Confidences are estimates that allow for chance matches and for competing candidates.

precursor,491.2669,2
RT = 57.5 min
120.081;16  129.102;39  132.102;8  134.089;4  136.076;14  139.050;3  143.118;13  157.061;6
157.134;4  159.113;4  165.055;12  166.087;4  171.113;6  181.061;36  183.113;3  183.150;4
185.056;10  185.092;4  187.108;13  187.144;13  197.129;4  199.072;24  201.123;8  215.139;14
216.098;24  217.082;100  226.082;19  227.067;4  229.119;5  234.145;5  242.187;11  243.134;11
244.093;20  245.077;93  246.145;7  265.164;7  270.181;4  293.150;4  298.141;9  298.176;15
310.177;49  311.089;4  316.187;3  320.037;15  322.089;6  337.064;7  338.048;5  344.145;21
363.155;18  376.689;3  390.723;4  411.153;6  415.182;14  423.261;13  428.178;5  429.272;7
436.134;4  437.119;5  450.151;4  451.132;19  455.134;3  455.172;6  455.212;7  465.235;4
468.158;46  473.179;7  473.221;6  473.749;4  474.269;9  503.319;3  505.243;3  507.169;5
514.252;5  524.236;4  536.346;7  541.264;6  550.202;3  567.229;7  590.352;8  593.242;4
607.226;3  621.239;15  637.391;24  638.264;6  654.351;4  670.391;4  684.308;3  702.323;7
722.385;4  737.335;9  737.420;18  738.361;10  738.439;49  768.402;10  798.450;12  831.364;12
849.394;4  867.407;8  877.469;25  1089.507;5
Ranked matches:
- NETTLIKY	near certain, 99%
Mods: none
Theoretical neutral mass: 980.5179 Da
Precursor error: +1.4 ppm
Cleavages seen: 5 of 7
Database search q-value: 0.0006
Organism: Homo sapiens
Measured neutral mass: 980.519 Da
Ion assignments: 136.076 (imm Y), 216.098 (a2+), 226.082 (b2-H2O+), 227.067 (b2-NH3+), 244.093 (b2+), 293.150 (y2-NH3+), 298.176 (int. TTL-H2O), 310.177 (y2+), 316.187 (int. TTL), 423.261 (y3+), 428.178 (b4-H2O+), 429.272 (int. TTLI), 536.346 (y4+), 541.264 (b5-H2O+), 637.391 (y5+), 654.351 (b6-H2O+), 738.439 (y6+)

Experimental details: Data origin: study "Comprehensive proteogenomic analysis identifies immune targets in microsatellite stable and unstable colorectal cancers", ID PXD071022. The sample comes from Homo sapiens. Recorded for this sample: material: primary tumor tissue (large intestine); clinical group: colorectal adenocarcinoma; extract: HLA class I peptides (W6/32 immunoprecipitation). Take into account that no protease digestion was applied to these peptides. The instrument in this experiment was Orbitrap Ascend.